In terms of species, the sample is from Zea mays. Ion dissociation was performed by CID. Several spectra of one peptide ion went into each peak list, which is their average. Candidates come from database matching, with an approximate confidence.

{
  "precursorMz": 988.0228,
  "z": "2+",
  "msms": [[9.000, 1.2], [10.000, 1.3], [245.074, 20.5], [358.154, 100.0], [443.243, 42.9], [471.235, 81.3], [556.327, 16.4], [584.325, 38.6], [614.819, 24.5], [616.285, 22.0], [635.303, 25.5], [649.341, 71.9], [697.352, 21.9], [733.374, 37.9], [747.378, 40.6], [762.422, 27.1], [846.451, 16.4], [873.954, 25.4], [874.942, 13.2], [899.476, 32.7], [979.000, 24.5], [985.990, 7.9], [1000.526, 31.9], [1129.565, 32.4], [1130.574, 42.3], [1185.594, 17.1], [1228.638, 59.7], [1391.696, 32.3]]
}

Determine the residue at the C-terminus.
K, that is, lysine.

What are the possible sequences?
LDELIYVETHLSNLSTK, probability 99%

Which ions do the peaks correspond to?
  649.341 y6
  762.422 y7 +L
  899.476 y8 +H
  1000.526 y9 +T
  1129.565 y10 +E
  1228.638 y11 +V
  614.819 y11^2+
  1391.696 y12 +Y
  873.954 y15^2+ +ELI
  358.154 b3 +LDE
  471.235 b4 +L
  584.325 b5 +I
  747.378 b6 +Y
  846.451 b7 +V
  443.243 a4
  556.327 a5
  979.000 parent-18^2+
  245.074 internal-DE
  1130.574 y10 isotope

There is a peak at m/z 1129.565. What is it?
Peak at m/z 1129.565, assigned y10: the last 10 residues (ETHLSNLSTK), charge 1+.

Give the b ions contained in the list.
b3, b4, b5, b6 and b7.